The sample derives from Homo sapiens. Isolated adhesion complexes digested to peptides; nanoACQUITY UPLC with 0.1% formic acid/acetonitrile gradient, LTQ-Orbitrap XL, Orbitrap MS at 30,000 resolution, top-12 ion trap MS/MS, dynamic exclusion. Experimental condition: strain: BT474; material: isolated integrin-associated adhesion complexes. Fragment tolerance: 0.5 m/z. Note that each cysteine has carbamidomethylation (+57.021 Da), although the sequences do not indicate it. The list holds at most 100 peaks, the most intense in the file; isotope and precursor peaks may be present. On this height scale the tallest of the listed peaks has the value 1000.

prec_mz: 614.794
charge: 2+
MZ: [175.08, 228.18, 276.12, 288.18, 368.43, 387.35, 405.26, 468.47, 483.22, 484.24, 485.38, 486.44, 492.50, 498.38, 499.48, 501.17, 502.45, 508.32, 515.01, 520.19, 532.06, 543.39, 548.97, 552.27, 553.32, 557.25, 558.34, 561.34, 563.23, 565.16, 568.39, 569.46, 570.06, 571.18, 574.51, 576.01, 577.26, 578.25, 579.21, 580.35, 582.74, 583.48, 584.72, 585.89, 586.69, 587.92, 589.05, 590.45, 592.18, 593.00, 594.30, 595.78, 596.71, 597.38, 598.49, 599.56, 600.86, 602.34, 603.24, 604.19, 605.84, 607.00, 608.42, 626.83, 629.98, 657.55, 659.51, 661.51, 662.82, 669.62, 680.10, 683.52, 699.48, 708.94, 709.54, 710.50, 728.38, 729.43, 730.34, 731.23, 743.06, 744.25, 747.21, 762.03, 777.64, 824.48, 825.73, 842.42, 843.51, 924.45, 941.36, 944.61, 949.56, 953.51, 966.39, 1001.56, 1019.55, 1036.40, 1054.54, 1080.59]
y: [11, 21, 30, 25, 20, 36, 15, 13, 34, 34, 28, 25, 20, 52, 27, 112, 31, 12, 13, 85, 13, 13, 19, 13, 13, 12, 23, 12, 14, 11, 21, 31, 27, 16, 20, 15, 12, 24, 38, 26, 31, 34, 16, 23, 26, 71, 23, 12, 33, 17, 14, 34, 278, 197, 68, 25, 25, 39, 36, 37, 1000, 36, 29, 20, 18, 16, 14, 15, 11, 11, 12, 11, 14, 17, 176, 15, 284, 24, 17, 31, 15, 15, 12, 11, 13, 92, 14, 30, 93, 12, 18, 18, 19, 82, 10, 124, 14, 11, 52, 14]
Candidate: EPAAVKP[Oxidation]DDDR
Assignment confidence: less likely, 35%
Not ruled out: AGGHCCARALR [less likely, 20%]
Neutral mass: 1227.573 Da
Ion assignments (first sequence): 387.35 -> y_3-H2O | 520.19 -> y_4 | 568.39 -> a_6 | 578.25 -> b_6-H2O | 605.84 -> precursor-H2O^2 | 709.54 -> b_7 | 710.50 -> b_7+i | 824.48 -> b_8 | 842.42 -> y_7-H2O | 843.51 -> y_7-NH3 | 1054.54 -> b_10